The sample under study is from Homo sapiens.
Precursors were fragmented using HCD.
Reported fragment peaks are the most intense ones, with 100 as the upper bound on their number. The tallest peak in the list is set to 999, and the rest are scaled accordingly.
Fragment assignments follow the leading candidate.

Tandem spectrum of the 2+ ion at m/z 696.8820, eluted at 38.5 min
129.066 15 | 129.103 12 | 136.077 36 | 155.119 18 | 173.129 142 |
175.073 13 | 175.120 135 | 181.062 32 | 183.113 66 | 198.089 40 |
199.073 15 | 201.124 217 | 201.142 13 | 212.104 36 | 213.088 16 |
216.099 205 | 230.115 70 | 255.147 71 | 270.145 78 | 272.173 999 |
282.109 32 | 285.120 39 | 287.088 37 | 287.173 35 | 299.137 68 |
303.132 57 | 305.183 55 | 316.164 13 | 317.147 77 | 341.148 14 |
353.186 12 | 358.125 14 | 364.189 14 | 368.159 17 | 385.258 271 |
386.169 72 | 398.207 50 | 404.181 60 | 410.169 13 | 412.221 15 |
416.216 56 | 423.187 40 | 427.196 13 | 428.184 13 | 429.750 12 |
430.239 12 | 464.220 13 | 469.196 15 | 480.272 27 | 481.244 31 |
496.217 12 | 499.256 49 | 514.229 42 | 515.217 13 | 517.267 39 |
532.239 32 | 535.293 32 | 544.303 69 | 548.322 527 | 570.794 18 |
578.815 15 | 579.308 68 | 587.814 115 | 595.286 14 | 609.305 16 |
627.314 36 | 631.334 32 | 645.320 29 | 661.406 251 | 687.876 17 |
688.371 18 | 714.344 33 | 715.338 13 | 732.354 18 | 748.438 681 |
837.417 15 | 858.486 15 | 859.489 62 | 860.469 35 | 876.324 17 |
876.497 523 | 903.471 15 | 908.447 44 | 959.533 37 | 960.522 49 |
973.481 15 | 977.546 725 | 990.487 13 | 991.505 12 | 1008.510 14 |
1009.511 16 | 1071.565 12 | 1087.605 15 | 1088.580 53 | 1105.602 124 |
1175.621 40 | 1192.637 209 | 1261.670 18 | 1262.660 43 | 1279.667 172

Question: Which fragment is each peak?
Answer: Imm-Y at 136.077 | a2 at 173.129 | SS internal at 175.073 | y1 at 175.120 | b2-H2O at 183.113 | SQ-H2O internal at 198.089 | b2 at 201.124 | QT-H2O internal at 212.104 | SQ internal at 216.099 | QT internal at 230.115 | y2-NH3 at 255.147 | b3-H2O at 270.145 | y2 at 272.173 | SSQ-H2O internal at 285.120 | SQT-H2O internal at 299.137 | SSQ internal at 303.132 | SQT internal at 317.147 | SIY internal at 364.189 | y3 at 385.258 | b4-H2O at 398.207 | SSQT internal at 404.181 | b4 at 416.216 | y7-H2O^2+ at 429.750 | y7-NH3^2+ at 430.239 | y8-H2O^2+ at 480.272 | b5-H2O at 499.256 | b5 at 517.267 | y9-H2O^2+ at 544.303 | y4 at 548.322 | y10-H2O^2+ at 587.814 | b6-H2O at 627.314 | y11-H2O^2+ at 631.334 | b6 at 645.320 | y5 at 661.406 | precursor-H2O^2+ at 687.876 | precursor-NH3^2+ at 688.371 | b7-H2O at 714.344 | b7 at 732.354 | y6 at 748.438 | y7-H2O at 858.486 | y7 at 876.497 | y8-H2O at 959.533 | y8-NH3 at 960.522 | y8 at 977.546 | b9-H2O at 990.487 | b9 at 1008.510 | b9 isotope at 1009.511 | y9-NH3 at 1088.580 | y9 at 1105.602 | y10-NH3 at 1175.621 | y10 at 1192.637 | y11-H2O at 1261.670 | y11 at 1279.667

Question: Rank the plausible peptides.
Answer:
1. ISSQTQSIYIPR: very strong